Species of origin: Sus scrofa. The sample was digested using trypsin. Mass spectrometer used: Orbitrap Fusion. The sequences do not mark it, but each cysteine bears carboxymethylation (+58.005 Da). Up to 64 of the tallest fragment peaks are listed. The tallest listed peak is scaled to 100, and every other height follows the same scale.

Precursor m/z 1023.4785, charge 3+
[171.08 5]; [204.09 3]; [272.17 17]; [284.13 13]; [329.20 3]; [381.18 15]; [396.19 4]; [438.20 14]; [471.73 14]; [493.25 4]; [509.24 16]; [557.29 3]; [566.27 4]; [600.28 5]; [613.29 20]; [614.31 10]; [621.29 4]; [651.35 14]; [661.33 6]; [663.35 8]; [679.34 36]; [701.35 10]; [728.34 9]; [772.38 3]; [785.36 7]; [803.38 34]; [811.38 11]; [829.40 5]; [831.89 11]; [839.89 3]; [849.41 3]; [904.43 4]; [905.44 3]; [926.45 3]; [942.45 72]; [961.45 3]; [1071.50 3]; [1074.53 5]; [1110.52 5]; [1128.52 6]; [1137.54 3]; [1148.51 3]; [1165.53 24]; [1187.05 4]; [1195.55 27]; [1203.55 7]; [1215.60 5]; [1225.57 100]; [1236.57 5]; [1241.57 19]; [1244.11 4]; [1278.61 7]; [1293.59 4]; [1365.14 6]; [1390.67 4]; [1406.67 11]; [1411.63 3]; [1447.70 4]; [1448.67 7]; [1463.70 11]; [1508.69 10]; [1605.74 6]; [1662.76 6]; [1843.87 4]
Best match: GLP[Oxidation]GPP[Oxidation]GAP[Oxidation]GPQGFQGPPGEPGEP[Oxidation]GASGPMGPR
Confidence: likely
Other possibilities: none close
Ions assigned: 272.17 -> y2 | 329.20 -> y3 | 557.29 -> y5 | 614.31 -> y6 | 701.35 -> y7 | 772.38 -> y8 | 829.40 -> y9 | 942.45 -> y10 | 471.73 -> y10^2 | 1071.50 -> y11 | 1128.52 -> y12 | 1225.57 -> y13 | 613.29 -> y13^2 | 1411.63 -> y15 | 1508.69 -> y16 | 1605.74 -> y17 | 803.38 -> y17^2 | 1662.76 -> y18 | 831.89 -> y18^2 | 1110.52 -> y23^2 | 1195.55 -> y25^2 | 679.34 -> b8 | 849.41 -> b10 | 1074.53 -> b12 | 1278.61 -> b14 | 1406.67 -> b15 | 1463.70 -> b16 | 1843.87 -> b20 | 1187.05 -> y25-NH3^2 | 661.33 -> b8-H2O | 651.35 -> a8 | 171.08 -> int P[Oxidation]G | 284.13 -> int PGE | 381.18 -> int P[Oxidation]GPP[Oxidation] | 396.19 -> int P[Oxidation]GPQ | 438.20 -> int P[Oxidation]GPP[Oxidation]G | 509.24 -> int P[Oxidation]GPP[Oxidation]GA | 600.28 -> int P[Oxidation]GPQGF